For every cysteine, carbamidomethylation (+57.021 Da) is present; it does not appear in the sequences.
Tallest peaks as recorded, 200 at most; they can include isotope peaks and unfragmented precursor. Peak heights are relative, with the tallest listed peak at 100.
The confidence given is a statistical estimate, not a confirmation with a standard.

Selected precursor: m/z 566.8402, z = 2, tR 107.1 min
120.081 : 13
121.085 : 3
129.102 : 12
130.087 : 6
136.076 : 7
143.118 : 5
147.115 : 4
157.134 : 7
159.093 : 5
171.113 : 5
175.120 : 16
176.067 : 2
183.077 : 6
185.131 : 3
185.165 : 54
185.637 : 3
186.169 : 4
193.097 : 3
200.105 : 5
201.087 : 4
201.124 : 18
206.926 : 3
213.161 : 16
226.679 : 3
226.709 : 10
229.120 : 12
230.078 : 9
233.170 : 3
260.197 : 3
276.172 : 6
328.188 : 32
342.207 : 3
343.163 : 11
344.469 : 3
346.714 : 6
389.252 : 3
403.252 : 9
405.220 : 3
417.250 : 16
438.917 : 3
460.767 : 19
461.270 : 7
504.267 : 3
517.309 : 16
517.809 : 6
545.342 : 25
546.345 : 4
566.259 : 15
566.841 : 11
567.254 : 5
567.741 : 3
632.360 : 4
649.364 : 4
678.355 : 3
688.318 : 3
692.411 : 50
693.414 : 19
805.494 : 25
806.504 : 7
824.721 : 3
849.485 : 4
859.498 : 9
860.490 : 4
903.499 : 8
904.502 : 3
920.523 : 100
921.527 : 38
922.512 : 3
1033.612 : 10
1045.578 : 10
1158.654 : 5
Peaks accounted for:
175.120	y(1) +R
417.250	y(3) +IE
545.342	y(4) +K
692.411	y(5) +F
346.714	y(5)++
805.494	y(6) +I
403.252	y(6)++
920.523	y(7) +D
460.767	y(7)++
1033.612	y(8) +I
517.309	y(8)++
213.161	b(2) +VI
328.188	b(3) +D
903.499	y(7)-NH3
185.165	a(2)
566.841	p++
201.124	int ID-CO
229.120	int ID
276.172	int FK
120.081	immonium F
121.085	immonium F M+1
186.169	a(2) M+1
461.270	y(7)++ M+1
517.809	y(8)++ M+1
546.345	y(4) M+1
693.414	y(5) M+1
806.504	y(6) M+1
904.502	y(7)-NH3 M+1
921.527	y(7) M+1
Interpretation: VIDIFKIER
Probability: 99%
Next best: none in contention
Modified residues: none
Elemental formula: C53H89N13O14
Error: +0.6 ppm
Intensity explained: 73%
Cleavages seen: 7 of 8
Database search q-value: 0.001
Measured neutral mass: 1131.666 Da
Termini: one end was not made by the enzyme
Order not fixed by the main ion series: I7-E8

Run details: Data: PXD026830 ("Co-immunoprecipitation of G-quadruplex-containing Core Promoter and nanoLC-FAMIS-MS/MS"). Source organism: Homo sapiens. Sample conditions: strain: HEK293T; material: nuclear extract; extract: pull-down with biotinylated G4-containing core promoter DNA; treatment: vehicle (DMSO). enzyme=trypsin. Acquisition details: instrument Orbitrap Exploris 480, fragmentation HCD.